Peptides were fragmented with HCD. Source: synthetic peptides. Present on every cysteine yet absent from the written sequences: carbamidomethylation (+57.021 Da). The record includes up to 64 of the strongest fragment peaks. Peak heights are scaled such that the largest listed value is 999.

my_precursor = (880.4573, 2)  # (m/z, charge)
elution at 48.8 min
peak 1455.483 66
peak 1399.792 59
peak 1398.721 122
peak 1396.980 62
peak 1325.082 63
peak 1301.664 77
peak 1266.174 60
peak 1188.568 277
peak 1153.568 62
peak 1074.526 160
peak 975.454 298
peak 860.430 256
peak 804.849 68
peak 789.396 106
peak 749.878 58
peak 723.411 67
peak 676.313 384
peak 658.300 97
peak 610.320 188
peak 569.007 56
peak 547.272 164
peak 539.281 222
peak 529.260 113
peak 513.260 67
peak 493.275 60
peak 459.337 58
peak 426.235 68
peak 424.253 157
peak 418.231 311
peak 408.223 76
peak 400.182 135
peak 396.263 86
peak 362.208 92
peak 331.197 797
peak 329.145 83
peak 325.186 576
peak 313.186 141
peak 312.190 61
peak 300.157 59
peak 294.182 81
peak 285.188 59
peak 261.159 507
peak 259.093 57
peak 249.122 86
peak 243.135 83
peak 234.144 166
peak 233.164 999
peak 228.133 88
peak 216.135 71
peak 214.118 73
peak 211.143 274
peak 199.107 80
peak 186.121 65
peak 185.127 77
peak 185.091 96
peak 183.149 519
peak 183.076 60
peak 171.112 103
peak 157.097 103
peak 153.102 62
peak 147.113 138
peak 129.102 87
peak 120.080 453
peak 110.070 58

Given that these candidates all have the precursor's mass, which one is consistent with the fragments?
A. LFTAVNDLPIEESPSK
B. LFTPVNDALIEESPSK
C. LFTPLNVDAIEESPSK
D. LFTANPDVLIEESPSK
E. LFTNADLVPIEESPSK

LFTPLNVDAIEESPSK (C). Ion matches (b and y): 10 for A, 11 for B, 15 for C, 10 for D and 10 for E.

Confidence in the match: 99%
Peaks accounted for:
a2	233.164
y3	331.197
PLN internal	325.186
PL-CO internal	183.149
b2	261.159
F immonium	120.080
y6	676.313
y4	418.231
y9	975.454
y11	1188.568
PL internal	211.143
y8	860.430
PLNVD internal	539.281
PLNVDA internal	610.320
y2	234.144
y5	547.272
y10	1074.526
PLNV internal	424.253
y3-H2O	313.186
y1	147.113
NVDA internal	400.182
y13	1398.721
y5-H2O	529.260
y7	789.396
SP-CO internal	157.097
TP-CO internal	171.112
y6-H2O	658.300
SP internal	185.091
b3	362.208
LN internal	228.133
y1-H2O	129.102
FT internal	249.122
IE internal	243.135
NVD internal	329.145
TPL-H2O internal	294.182
TP internal	199.107
AI internal	185.127
y12	1301.664
NV internal	214.118
y2-H2O	216.135
TPLN internal	426.235
NV-CO internal	186.121
TPL internal	312.190
DAI internal	300.157
EE internal	259.093